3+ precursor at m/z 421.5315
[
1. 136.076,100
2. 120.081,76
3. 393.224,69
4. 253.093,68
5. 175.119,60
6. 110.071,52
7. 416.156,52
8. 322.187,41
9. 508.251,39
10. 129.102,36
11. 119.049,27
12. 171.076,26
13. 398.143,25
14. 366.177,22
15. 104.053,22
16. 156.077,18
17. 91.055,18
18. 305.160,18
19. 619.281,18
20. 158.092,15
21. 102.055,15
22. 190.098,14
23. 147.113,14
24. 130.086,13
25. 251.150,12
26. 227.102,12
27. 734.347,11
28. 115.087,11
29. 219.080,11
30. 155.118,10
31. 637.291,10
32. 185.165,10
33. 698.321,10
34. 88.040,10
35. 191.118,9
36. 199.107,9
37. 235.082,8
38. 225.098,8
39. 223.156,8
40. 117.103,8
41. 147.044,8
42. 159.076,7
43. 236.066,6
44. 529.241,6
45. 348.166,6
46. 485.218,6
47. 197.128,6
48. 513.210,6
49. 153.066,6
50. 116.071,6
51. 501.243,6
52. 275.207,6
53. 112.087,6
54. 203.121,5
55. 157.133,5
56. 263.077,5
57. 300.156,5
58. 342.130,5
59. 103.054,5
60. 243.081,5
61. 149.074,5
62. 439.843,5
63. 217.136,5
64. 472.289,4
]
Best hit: YDHLPEDAFR
Reliability: 0.99
Theoretical neutral mass: 1261.5728 Da
Precursor error: -0.1 ppm
Share of listed intensity explained: 67%
Source protein: ATP synthase subunit beta (atpD, A0A0B6ASD8)
Protein positions: 445-454
Organism: Priestia megaterium
Measured neutral mass: 1261.573 Da
Peak identities: Imm-D = 88.040, Imm-E = 102.055, Imm-H = 110.071, Imm-R-NH3 = 112.087, Imm-F = 120.081, Imm-Y = 136.076, y1-NH3 = 158.092, y1 = 175.119, internal-PE-CO = 199.107, internal-HL-CO = 223.156, internal-DH-CO = 225.098, internal-PE = 227.102, internal-HL = 251.150, internal-DH = 253.093, y2-NH3 = 305.160, y2 = 322.187, internal-PED = 342.130, internal-DHL = 366.177, y3 = 393.224, b3-H2O = 398.143, b3 = 416.156, a4 = 501.243, y4 = 508.251, b4 = 529.241, y5-H2O = 619.281, y5 = 637.291, y6 = 734.347

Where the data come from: Biological source: Priestia megaterium NBRC 15308 = ATCC 14581. Sample conditions: strain: NBRC 15308 (ATCC 14581). Proteins were digested with trypsin. Analysis was carried out on Q Exactive.